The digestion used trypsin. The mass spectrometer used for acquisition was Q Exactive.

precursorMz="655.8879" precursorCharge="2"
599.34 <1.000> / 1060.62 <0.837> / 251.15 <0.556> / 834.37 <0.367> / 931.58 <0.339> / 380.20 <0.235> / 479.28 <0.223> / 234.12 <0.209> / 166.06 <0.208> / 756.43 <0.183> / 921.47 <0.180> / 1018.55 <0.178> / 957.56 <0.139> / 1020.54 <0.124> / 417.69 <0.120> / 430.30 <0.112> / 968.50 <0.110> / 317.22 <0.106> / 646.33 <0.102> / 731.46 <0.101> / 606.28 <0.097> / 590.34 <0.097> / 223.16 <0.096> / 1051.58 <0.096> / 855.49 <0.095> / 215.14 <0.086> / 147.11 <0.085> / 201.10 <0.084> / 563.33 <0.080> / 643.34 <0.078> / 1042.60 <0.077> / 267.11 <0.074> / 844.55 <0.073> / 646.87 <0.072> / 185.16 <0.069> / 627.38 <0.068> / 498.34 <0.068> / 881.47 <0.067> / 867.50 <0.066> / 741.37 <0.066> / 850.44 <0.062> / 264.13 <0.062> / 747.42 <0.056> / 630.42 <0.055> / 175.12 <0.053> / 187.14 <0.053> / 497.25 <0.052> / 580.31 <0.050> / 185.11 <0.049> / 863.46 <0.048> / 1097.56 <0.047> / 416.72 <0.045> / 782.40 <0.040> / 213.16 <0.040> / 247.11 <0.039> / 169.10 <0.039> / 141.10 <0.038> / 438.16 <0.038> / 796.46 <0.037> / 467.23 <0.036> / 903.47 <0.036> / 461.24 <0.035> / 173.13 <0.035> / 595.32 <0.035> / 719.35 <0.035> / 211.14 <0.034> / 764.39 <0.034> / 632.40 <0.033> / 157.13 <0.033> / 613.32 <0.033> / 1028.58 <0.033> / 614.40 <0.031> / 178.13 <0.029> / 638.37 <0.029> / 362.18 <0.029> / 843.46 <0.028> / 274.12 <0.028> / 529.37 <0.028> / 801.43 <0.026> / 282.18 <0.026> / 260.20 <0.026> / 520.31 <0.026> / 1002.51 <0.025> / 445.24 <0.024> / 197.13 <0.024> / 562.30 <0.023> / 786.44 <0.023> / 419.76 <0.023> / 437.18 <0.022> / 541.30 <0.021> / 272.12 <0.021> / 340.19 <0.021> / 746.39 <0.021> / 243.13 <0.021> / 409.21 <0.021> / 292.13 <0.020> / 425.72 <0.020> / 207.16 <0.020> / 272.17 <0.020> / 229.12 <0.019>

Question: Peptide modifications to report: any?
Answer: Modifications to report: none.

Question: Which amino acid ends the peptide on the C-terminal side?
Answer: K, lysine.

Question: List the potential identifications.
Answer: IHESLTTVIGIK (confidence 99%)

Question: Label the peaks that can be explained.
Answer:
147.11	y1
260.20	y2
317.22	y3
430.30	y4
529.37	y5
630.42	y6
731.46	y7
844.55	y8
931.58	y9
1060.62	y10
599.34	y11^2
251.15	b2
380.20	b3
467.23	b4
580.31	b5
782.40	b7
881.47	b8
1051.58	b10
1042.60	y10-18
590.34	y11-18^2
362.18	b3-18
562.30	b5-18
764.39	b7-18
863.46	b8-18
223.16	a2
646.87	p-18^2
185.16	internal VI-28
197.13	internal LT-18
213.16	internal VI
215.14	internal LT
267.11	internal HE
Looks chimeric with: QYYVEEPLLR (2+), giving y1 175.12, b2 292.13, y4 498.34, y5 627.38, y6 756.43, y7 855.49, y8 1018.55